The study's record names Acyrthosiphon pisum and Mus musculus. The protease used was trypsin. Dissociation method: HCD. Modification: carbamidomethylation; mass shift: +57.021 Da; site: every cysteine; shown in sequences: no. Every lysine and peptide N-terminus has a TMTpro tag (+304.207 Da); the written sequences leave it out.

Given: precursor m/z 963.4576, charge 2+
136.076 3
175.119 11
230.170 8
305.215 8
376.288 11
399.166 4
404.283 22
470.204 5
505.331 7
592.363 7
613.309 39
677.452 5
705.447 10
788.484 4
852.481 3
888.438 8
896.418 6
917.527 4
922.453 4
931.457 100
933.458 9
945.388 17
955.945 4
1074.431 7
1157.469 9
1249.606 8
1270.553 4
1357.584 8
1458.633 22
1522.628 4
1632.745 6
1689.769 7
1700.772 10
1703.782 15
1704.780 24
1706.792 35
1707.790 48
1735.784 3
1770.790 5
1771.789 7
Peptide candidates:
  VTSLM(+15.99)EGCDYQFR (prob. 99%)
Modifications: oxidation on M5; Molecular formula: C76[13C]7H129N19[15N]2O27S2; Calculated monoisotopic mass: 1924.8984 Da; Bond coverage: 8 of 12; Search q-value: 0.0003; Protein: Titin (Ttn, A2ASS6); Position in protein: 31091-31103; Order not shown by the fragments: G7-D9, Y10-F12
Fragment assignments:
| m/z | ion |
|---|---|
| 136.08 | imm Y |
| 175.12 | y1 |
| 305.22 | intact tag |
| 376.29 | a1 |
| 404.28 | b1 |
| 505.33 | b2 |
| 592.36 | b3 |
| 613.31 | y4 |
| 677.45 | a4 |
| 705.45 | b4 |
| 788.48 | b5-CH4SO |
| 852.48 | b5 |
| 917.53 | b6-CH4SO |
| 931.46 | p-CH4SO++ |
| 945.39 | y7 |
| 1074.43 | y8 |
| 1157.47 | y9-CH4SO |
| 1249.61 | b9-CH4SO |
| 1270.55 | y10-CH4SO |
| 1357.58 | y11-CH4SO |
| 1458.63 | y12-CH4SO |
| 1522.63 | y12 |